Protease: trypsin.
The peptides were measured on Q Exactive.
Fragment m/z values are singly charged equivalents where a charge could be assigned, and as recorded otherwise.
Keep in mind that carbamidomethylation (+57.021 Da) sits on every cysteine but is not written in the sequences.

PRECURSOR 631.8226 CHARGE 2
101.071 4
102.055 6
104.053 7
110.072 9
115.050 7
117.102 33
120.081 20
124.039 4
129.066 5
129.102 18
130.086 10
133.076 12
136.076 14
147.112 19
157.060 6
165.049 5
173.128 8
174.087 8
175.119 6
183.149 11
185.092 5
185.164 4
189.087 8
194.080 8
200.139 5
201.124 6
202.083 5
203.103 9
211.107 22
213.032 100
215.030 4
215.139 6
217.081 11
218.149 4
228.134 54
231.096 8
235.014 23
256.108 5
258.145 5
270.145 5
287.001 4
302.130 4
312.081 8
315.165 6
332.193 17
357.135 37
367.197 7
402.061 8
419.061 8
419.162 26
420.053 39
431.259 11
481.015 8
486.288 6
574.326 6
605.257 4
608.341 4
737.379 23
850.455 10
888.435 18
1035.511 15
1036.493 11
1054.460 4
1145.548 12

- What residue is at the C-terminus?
  The residue is lysine (K).

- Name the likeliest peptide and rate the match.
  VQFGGDEVVNAK
Posterior probability: 0.99

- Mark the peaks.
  [(101.071, "immonium Q"), (102.055, "immonium E"), (120.081, "immonium F"), (129.102, "y1-H2O"), (130.086, "y1-NH3"), (147.112, "y1"), (200.139, "a2"), (201.124, "y2-NH3"), (211.107, "b2-NH3"), (218.149, "y2"), (228.134, "b2"), (315.165, "y3-NH3"), (332.193, "y3"), (431.259, "y4"), (888.435, "y9"), (1035.511, "y10"), (1145.548, "y11-H2O")]

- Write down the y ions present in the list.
  y1, y2, y3, y4, y9 and y10.

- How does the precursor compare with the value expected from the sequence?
  The m/z calculates to 631.8224, so the error is +0.3 ppm.

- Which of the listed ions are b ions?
  b2.